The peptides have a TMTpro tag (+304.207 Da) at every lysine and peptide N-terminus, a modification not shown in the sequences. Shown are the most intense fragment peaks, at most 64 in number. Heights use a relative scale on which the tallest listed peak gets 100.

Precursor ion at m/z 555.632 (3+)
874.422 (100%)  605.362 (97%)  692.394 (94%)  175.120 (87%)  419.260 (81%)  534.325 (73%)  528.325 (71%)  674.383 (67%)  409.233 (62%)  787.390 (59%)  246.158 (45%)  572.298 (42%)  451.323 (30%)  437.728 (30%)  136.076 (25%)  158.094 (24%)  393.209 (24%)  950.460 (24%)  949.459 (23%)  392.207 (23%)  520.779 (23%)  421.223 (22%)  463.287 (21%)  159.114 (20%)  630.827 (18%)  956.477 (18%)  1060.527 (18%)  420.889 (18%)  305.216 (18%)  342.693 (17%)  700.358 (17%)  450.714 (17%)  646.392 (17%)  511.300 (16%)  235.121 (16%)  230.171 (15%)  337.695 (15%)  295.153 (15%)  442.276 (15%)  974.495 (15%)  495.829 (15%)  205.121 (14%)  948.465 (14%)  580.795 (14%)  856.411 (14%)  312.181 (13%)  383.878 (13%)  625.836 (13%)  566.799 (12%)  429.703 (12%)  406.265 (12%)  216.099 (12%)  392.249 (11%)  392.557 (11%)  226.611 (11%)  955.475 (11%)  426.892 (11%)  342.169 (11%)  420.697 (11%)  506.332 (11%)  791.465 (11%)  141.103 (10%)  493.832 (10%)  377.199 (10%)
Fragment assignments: 175.120 y1 +R, 312.181 y2 +H, 409.233 y3 +P, 205.121 y3^2, 572.298 y4 +Y, 700.358 y5 +Q, 787.390 y6 +S, 874.422 y7 +S, 1060.527 y9 +SV, 406.265 b1 +T, 463.287 b2 +G, 534.325 b3 +A, 605.362 b4 +A, 692.394 b5 +S, 791.465 b6 +V, 158.094 y1-17, 295.153 y2-17, 392.207 y3-17, 342.169 y5-17^2, 856.411 y7-18, 955.475 y8-18, 674.383 b5-18, 506.332 a3, 216.099 int SQ, 235.121 int PH, 136.076 Y immonium, 305.216 tag ion
ID: TGAASVSSQYPHR
Est. probability: 99%
Modifications: only the fixed ones; Formula: C65[13C]7H114N20[15N]2O23; Calculated monoisotopic mass: 1663.8603 Da; Bonds covered: 12 of 12; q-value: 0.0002; Measured neutral mass: 1663.874 Da; Stretches of unproven order: none

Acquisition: Species of origin: Mus musculus. Experimental condition: run type: fraction series; material: cerebellum; fraction: 54. Digestion enzyme: trypsin. Instrument: Orbitrap Exploris 480 (fragmentation by HCD).